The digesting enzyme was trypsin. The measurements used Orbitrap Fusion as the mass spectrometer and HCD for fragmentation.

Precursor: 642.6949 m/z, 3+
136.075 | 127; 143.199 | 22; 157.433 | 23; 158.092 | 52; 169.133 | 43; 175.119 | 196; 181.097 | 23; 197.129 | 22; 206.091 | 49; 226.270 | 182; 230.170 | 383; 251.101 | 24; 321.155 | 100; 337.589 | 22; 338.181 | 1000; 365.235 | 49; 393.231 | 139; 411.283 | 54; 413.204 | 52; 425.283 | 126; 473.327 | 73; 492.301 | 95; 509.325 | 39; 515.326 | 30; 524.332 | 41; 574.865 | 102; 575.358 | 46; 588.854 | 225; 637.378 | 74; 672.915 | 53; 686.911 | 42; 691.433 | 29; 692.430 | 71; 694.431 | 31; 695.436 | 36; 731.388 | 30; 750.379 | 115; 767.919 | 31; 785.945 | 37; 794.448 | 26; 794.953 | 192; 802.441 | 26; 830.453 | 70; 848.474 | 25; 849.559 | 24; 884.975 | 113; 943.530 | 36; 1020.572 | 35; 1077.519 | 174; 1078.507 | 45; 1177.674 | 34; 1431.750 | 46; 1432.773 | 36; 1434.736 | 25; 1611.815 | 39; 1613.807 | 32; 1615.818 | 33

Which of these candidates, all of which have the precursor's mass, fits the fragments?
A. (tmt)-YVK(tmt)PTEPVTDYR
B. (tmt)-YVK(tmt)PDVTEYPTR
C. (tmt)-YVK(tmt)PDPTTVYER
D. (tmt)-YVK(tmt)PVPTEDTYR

A, peptide (tmt)-YVK(tmt)PTEPVTDYR. The b and y ion matches total 13 for A, 6 for B, 6 for C and 9 for D.

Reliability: very strong, 99%
Identified fragments: 136.075: Y immonium, 158.092: y1-NH3+, 169.133: int(PV-CO), 175.119: y1+, 197.129: int(PV), 230.170: tag ion, 321.155: y2-NH3+, 338.181: y2+, 365.235: a1+, 393.231: b1+, 413.204: int(PVTD), 425.283: b3++, 492.301: b2+, 515.326: b5-H2O++, 524.332: b5++, 588.854: b6++, 637.378: b7++, 686.911: b8++, 750.379: y6+, 785.945: b10-H2O++, 794.953: b10++, 849.559: b3+, 1077.519: y9+